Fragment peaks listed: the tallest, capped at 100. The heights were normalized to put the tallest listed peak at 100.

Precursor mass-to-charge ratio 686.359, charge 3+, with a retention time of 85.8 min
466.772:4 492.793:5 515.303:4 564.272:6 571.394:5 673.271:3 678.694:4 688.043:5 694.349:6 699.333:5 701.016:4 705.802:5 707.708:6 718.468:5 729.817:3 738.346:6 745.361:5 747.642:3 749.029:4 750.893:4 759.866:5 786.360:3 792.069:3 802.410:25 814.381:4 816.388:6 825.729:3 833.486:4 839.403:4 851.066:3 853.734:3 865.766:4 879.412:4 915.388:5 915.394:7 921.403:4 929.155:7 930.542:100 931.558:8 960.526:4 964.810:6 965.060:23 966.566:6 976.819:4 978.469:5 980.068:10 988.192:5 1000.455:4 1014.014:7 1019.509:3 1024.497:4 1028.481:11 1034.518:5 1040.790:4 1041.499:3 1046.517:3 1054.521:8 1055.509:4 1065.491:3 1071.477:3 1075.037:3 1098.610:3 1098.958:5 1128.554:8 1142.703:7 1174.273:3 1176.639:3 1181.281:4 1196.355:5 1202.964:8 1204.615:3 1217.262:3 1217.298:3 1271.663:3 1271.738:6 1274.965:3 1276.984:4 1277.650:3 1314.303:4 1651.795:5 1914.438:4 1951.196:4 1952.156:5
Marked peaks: 571.39 is y5; 718.47 is y6 +F; 833.49 is y7 +D; 930.54 is y8 +P; 515.30 is y9²⁺ +V; 1142.70 is y10 +I; 1271.74 is y11 +E; 673.27 is b6; 786.36 is b7 +L; 915.39 is b8 +E; 1028.48 is b9 +I
Candidate sequences:
  EADIDELEIVPDFAVLIR, 90%
Chemical formula: C93H149N21O31
Share of listed intensity explained: 30%
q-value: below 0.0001
From protein: XRE family transcriptional regulator (CSP5_1315, A0A1N5VDR6)
Protein's organism: Cuniculiplasma divulgatum
Measured neutral mass: 2056.055 Da

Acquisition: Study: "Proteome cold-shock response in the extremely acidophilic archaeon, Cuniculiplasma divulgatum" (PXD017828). The sample under study is from Cuniculiplasma divulgatum. The sample: strain: S5 (JCM 30642T); material: cells; medium: modified DSMZ medium 88. Enzyme used for proteolysis: trypsin.